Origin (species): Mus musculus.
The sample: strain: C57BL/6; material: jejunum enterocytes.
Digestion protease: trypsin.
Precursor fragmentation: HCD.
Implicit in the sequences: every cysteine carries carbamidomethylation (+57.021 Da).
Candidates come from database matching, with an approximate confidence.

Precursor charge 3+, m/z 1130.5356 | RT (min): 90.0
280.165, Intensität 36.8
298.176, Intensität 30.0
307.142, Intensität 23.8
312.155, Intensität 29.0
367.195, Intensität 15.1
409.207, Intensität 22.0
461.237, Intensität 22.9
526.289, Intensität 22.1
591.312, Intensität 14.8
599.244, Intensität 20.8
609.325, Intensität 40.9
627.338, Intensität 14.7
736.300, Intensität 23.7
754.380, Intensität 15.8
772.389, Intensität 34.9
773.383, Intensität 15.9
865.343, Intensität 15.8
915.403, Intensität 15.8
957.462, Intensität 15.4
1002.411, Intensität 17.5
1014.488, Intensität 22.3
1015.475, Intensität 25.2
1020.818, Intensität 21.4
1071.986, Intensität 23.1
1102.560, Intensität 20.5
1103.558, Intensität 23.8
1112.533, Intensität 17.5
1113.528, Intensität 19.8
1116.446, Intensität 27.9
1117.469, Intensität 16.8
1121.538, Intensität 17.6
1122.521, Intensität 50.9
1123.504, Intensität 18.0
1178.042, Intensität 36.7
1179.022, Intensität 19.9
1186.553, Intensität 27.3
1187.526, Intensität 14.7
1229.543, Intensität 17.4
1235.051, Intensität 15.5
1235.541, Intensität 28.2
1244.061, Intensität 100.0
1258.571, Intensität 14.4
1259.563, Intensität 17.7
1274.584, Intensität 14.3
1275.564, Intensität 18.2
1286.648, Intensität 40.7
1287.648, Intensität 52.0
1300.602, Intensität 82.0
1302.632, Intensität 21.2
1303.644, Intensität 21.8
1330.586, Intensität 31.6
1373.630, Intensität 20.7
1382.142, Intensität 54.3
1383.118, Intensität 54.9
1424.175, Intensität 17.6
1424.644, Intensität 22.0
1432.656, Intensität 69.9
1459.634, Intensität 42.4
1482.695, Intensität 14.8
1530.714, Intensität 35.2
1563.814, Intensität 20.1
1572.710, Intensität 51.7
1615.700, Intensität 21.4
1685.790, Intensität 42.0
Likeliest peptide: (ac)-LSSPVTYIDQTDDNIIIETLNHEHYECK (75%)
Observed mass: 3388.585 Da
Fragment matches: 1244.06 is y20++; 1300.60 is y21++; 1432.66 is y23++; 1382.14 is y22++; 1572.71 is y12; 1122.52 is y18++; 1459.63 is y11; 1685.79 is y13; 609.33 is b6-H2O; 280.17 is internal PVT-H2O; 1178.04 is y19-NH3++; 1530.71 is y25++; 772.39 is b7-H2O; 1330.59 is y10; 298.18 is internal PVT; 312.16 is b3-H2O; 1235.54 is y20-NH3++; 1116.45 is y8; 1186.55 is y19++; 307.14 is y2; 736.30 is y5; 1071.99 is y17++; 461.24 is internal PVTY; 1014.49 is y16++; 526.29 is b5; 409.21 is b4-H2O; 1020.82 is y25+++; 599.24 is y4; 1373.63 is y22-NH3++; 1113.53 is y18-H2O++; 1002.41 is y7; 1229.54 is y9; 865.34 is y6; 1235.05 is y20-H2O++; 627.34 is b6